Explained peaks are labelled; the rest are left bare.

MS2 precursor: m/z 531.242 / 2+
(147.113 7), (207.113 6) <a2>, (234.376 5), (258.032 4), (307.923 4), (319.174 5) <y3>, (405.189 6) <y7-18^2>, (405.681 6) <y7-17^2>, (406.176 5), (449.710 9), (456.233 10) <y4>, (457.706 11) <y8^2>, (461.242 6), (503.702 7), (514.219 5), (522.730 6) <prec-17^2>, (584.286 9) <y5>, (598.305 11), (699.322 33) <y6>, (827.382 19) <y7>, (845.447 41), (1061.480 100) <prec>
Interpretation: FSQDQHGSR - very strong
Elemental formula: C43H64N16O16
Calculated monoisotopic mass: 1060.4686 Da
Intensity explained: 67%
Bond coverage: 6 of 8
Stretches of unproven order: G7-R9

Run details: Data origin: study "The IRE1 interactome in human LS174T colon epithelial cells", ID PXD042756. The sample was sourced from Homo sapiens. Proteins were digested with trypsin. Instrument used: Q Exactive. Charge deconvolution was applied to those fragments whose charge was readable.